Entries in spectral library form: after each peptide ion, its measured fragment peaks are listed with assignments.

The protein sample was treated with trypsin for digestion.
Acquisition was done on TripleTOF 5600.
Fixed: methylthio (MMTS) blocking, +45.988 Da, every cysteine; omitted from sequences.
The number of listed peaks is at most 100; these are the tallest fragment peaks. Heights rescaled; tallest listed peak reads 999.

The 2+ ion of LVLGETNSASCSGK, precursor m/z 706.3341
```text
136.076 (int. 127)
171.114 (int. 92) <internal-LG>
185.165 (int. 610) <a2>
213.157 (int. 512) <b2>
245.123 (int. 104)
257.124 (int. 113)
265.124 (int. 216)
272.158 (int. 115)
293.114 (int. 152)
300.151 (int. 141)
303.174 (int. 152)
316.128 (int. 95)
318.178 (int. 102)
326.189 (int. 208)
342.154 (int. 129)
343.170 (int. 114)
372.206 (int. 136)
394.159 (int. 94)
399.244 (int. 101)
404.227 (int. 324)
405.200 (int. 79)
413.234 (int. 129)
422.159 (int. 195) <y4-H2O>
440.180 (int. 181)
442.182 (int. 99)
457.176 (int. 100)
500.284 (int. 95)
502.270 (int. 100)
506.191 (int. 142) <y10-H2O^2>
517.317 (int. 333)
518.288 (int. 140)
524.268 (int. 101)
527.191 (int. 338) <y5>
535.221 (int. 91)
536.258 (int. 104)
542.220 (int. 111)
591.246 (int. 140) <y12-H2O^2>
598.226 (int. 255) <y6>
600.264 (int. 269) <y12^2>
645.362 (int. 345)
647.277 (int. 116)
662.361 (int. 209)
663.325 (int. 71)
670.259 (int. 95)
685.269 (int. 294) <y7>
688.344 (int. 282)
708.266 (int. 111)
711.354 (int. 54)
712.295 (int. 54)
718.303 (int. 54)
735.367 (int. 107)
739.335 (int. 79)
746.421 (int. 76)
758.453 (int. 426)
763.330 (int. 66)
773.359 (int. 54)
776.375 (int. 71)
799.304 (int. 290) <y8>
802.395 (int. 54)
806.377 (int. 71)
809.359 (int. 86)
862.328 (int. 75)
869.475 (int. 126)
882.400 (int. 129)
883.344 (int. 34) <y9-NH3>
887.516 (int. 386)
889.478 (int. 57)
897.449 (int. 54)
900.354 (int. 636) <y9>
925.443 (int. 76)
935.492 (int. 54)
950.459 (int. 54)
990.430 (int. 54)
998.500 (int. 79)
1001.432 (int. 70)
1011.394 (int. 88) <y10-H2O>
1016.534 (int. 88)
1018.527 (int. 75)
1029.409 (int. 251) <y10>
1035.488 (int. 63)
1051.483 (int. 104)
1068.413 (int. 214) <y11-H2O>
1074.519 (int. 54)
1086.418 (int. 999) <y11>
1138.531 (int. 76)
1179.622 (int. 107)
1179.630 (int. 66)
1180.555 (int. 42)
1181.520 (int. 79)
1199.505 (int. 807) <y12>
1200.478 (int. 162)
1275.549 (int. 54)
1298.593 (int. 57) <y13>
1311.568 (int. 25)
1362.697 (int. 25)
1426.631 (int. 25)
1463.762 (int. 54)
1651.757 (int. 63)
```
Estimated confidence: 99%